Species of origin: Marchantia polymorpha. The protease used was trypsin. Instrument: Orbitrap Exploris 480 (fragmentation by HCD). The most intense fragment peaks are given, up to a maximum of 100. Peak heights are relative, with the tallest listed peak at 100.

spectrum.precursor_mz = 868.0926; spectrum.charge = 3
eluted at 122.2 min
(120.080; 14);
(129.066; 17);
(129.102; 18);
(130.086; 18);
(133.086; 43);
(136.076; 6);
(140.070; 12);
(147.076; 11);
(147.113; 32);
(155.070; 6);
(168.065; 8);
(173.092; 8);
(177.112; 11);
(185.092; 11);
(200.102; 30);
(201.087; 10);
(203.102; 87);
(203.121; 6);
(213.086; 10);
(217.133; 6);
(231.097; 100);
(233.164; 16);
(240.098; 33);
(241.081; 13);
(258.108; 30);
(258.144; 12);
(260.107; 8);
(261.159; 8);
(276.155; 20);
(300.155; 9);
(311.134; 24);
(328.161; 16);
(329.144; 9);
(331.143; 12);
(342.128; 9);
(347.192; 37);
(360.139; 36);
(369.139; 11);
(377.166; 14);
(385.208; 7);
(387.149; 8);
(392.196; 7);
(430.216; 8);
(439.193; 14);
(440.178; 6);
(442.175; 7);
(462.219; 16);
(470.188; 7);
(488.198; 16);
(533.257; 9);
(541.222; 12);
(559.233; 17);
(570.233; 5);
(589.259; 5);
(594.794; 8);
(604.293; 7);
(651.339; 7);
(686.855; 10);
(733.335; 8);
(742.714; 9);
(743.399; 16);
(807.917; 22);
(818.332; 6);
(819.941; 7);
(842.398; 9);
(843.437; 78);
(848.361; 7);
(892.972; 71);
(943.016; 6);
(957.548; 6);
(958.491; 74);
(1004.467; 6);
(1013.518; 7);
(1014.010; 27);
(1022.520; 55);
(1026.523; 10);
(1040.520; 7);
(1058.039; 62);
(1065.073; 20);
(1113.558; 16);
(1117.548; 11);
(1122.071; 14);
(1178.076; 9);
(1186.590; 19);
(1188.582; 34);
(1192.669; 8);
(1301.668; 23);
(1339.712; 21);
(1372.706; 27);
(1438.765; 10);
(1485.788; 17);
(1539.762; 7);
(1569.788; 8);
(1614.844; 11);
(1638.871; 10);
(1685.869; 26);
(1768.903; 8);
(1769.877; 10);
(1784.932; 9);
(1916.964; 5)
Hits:
  TEEQAQMVAELAIALRDEAADAEK	99%
Modifications: none; Chemical formula: C108H180N30O42S; Theoretical neutral mass: 2601.2592 Da; Precursor mass error: -1.2 ppm; Explained intensity: 76%; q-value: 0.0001; Protein: RCK N-terminal domain-containing protein (MARPO_0055s0072, A0A2R6WVD4); Residues: 248-271; Taxon: Marchantia polymorpha; Order taken from the database: T1-E2
Marked peaks:
  129.102 y1-H2O
  130.086 y1-NH3
  147.113 y1
  173.092 AE-CO internal
  200.102 QA internal
  201.087 AE internal
  203.102 a2
  213.086 b2-H2O
  231.097 b2
  240.098 EQ-H2O internal
  258.108 EQ internal
  258.144 y2-H2O
  260.107 QM internal
  276.155 y2
  300.155 VAE internal
  311.134 EQA-H2O internal
  328.161 QAQ internal
  329.144 EQA internal
  331.143 AQM internal
  342.128 b3-H2O
  347.192 y3
  360.139 b3
  369.139 EEQ-H2O internal
  385.208 AELA internal
  387.149 EEQ internal
  462.219 y4
  470.188 b4-H2O
  488.198 b4
  533.257 y5
  541.222 b5-H2O
  559.233 b5
  594.794 y11 2+
  604.293 y6
  651.339 y12 2+
  686.855 y13 2+
  733.335 y7
  743.399 y14 2+
  807.917 y15 2+
  818.332 b7
  843.437 y16 2+
  848.361 y8
  892.972 y17 2+
  958.491 y18 2+
  1004.467 y9
  1013.518 y19-H2O 2+
  1014.010 y19-NH3 2+
  1022.520 y19 2+
  1058.039 y20 2+
  1113.558 y21-NH3 2+
  1117.548 y10
  1122.071 y21 2+
  1178.076 y22-NH3 2+
  1186.590 y22 2+
  1188.582 y11
  1301.668 y12
  1372.706 y13
  1485.788 y14
  1614.844 y15
  1685.869 y16
  1784.932 y17